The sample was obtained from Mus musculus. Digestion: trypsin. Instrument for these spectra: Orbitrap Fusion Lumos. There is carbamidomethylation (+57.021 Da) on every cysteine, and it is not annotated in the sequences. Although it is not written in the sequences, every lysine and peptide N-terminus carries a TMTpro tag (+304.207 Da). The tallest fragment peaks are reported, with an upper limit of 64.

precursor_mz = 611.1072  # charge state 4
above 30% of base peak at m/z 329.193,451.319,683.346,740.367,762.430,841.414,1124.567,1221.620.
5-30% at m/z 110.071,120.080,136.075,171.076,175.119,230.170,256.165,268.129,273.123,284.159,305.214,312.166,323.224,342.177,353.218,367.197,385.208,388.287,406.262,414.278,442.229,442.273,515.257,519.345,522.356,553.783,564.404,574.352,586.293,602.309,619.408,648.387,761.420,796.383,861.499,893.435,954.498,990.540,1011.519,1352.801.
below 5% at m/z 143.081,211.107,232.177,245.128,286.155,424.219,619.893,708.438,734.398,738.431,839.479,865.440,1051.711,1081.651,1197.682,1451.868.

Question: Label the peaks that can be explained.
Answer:
305.214: cleaved tag
406.262: b1
442.229: int. NVEV
451.319: y1
519.345: b2
522.356: y2
619.408: y3
648.387: b3
734.398: int. N[+0.9840]GEK
762.430: b4
861.499: b5
990.540: b6
1051.711: y4
1352.801: y7
1451.868: y8

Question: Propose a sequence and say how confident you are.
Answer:
  TLENVEVN[+0.9840]GEKPAK (90%)

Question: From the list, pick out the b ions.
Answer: b1, b2, b3, b4, b5 and b6.

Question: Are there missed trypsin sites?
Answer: None.

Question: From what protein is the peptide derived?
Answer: Peptidyl-prolyl cis-trans isomerase D (Ppid, Q9CR16), residues 161 to 174.